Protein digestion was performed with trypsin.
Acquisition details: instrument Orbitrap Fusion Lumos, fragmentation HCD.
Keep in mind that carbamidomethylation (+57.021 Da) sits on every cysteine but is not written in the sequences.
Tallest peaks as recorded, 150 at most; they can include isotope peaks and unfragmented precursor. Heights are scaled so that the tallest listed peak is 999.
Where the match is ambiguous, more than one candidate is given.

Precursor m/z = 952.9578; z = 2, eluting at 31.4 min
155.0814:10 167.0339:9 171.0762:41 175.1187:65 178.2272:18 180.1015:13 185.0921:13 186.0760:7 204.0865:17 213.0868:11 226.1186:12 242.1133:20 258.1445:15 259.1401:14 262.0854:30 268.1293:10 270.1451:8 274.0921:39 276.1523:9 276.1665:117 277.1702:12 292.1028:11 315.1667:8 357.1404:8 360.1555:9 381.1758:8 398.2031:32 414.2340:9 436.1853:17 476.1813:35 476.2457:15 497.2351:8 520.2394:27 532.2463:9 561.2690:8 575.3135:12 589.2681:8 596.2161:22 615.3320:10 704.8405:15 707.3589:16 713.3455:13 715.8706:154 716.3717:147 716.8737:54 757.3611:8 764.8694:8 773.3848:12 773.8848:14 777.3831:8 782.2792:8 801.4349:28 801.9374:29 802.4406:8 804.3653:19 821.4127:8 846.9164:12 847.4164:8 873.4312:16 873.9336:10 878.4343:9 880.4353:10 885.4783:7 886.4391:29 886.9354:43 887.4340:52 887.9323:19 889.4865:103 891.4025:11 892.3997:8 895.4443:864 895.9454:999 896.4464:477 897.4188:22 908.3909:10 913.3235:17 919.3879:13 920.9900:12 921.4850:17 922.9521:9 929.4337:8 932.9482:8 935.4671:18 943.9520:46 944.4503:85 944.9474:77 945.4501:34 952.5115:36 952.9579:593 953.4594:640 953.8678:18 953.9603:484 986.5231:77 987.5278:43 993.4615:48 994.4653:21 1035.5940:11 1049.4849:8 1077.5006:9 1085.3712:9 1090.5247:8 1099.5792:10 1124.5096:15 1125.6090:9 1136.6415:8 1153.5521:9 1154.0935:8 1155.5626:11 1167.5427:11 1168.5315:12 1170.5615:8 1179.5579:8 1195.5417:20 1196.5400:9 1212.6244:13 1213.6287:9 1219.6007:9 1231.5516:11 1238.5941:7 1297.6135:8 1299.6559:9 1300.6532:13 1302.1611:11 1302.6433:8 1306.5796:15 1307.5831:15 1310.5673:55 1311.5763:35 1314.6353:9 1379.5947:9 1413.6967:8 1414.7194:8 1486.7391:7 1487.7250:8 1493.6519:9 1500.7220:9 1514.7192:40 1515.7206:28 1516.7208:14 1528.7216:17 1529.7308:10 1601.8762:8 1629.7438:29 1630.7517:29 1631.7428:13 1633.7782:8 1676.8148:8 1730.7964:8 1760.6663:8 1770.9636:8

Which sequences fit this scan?
DPFDNSSRPSQVVAETR
How sure: very strong, 99%

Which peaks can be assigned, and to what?
  175.1187 y_1
  185.0921 a_2
  213.0868 b_2
  259.1401 y_2-NH3
  276.1665 y_2
  277.1702 y_2 isotope
  315.1667 internal SQV
  360.1555 b_3
  414.2340 internal SQVV
  476.2457 y_4
  575.3135 y_5
  615.3320 y_11++
  707.3589 y_13-NH3++
  715.8706 y_13++
  716.3717 y_13++ isotope
  716.8737 y_13++ 2nd isotope
  764.8694 y_14-NH3++
  773.3848 y_14++
  773.8848 y_14++ isotope
  846.9164 y_15++
  847.4164 y_15++ isotope
  886.4391 y_16-H2O++
  886.9354 y_16-NH3++
  887.4340 y_16-NH3++ isotope
  887.9323 y_16-NH3++ 2nd isotope
  895.4443 y_16++
  895.9454 y_16++ isotope
  896.4464 y_16++ 2nd isotope
  919.3879 b_8
  943.9520 p-H2O++
  944.4503 p-NH3++
  944.9474 p-NH3++ isotope
  945.4501 p-NH3++ 2nd isotope
  952.9579 p++
  953.4594 p++ isotope
  953.9603 p++ 2nd isotope
  986.5231 y_9
  987.5278 y_9 isotope
  1125.6090 y_10-NH3
  1212.6244 y_11-NH3
  1213.6287 y_11-NH3 isotope
  1299.6559 y_12-NH3
  1300.6532 y_12-NH3 isotope
  1413.6967 y_13-NH3
  1528.7216 y_14-NH3
  1529.7308 y_14-NH3 isotope
  1629.7438 b_15
  1630.7517 b_15 isotope
  1631.7428 b_15 2nd isotope
  1730.7964 b_16

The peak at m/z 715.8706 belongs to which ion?
The ion observed at m/z 715.8706 is y_13++. It represents the last 13 residues (NSSRPSQVVAETR), charge 2+.

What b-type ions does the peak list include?
b2, b3, b8, b15 and b16.

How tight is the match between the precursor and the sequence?
Computed m/z 952.9585, giving -0.7 ppm error.

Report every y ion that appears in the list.
y1, y2, y4, y5, y9, y11, y13, y14, y15 and y16.